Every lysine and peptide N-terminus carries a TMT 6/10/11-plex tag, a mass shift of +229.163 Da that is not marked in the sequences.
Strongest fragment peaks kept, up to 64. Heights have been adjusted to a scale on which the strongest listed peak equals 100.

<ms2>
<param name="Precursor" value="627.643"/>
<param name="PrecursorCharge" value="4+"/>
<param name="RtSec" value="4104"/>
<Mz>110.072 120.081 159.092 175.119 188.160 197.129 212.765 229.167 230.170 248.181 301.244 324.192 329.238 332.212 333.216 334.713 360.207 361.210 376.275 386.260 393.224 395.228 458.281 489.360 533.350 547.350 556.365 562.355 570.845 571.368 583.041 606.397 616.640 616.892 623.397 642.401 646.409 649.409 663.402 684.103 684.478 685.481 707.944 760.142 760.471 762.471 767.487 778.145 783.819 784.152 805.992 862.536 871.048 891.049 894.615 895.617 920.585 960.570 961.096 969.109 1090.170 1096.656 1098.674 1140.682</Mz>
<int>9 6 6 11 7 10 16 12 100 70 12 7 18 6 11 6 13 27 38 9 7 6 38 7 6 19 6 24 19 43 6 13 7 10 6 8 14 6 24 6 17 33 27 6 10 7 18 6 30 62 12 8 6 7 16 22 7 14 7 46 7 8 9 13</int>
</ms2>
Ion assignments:
- y(1), 376.275
- y(2), 562.355
- y(3), 663.402
- y(4), 762.471
- y(6), 960.570
- y(8)²⁺, 707.944
- y(11)²⁺, 871.048
- y(12)²⁺, 920.585
- y(13)²⁺, 969.109
- y(13)³⁺, 646.409
- y(14)³⁺, 684.103
- y(15)²⁺, 1090.170
- b(1), 329.238
- b(2), 458.281
- b(3), 571.368
- b(5), 767.487
- b(8)²⁺, 547.350
- b(14)³⁺, 649.409
- y(10)-NH3²⁺, 805.992
- a(1), 301.244
- precursor-NH3⁴⁺, 623.397
- internal KPT, 556.365
- Imm-W, 159.092
- intact tag, 230.170
Ranking: {"VEIPVLGRPKPTVTWK": "confident"}
Monoisotopic mass: 2506.5608 Da
Intensity explained: 47%
Backbone bonds with an ion: 11 of 15
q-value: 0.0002
Measured neutral mass: 2506.543 Da

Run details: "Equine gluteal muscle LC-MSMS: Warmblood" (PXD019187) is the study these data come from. The biological source of the sample is Equus caballus. The sample: strain: Warmblood; material: gluteus medius muscle; mixed groups: myofibrillar myopathy and control horses in one TMT10 set; extract: RIPA buffer protein extract, tryptic peptides. The protease here was trypsin. Tandem mass spectra were obtained on Q Exactive HF.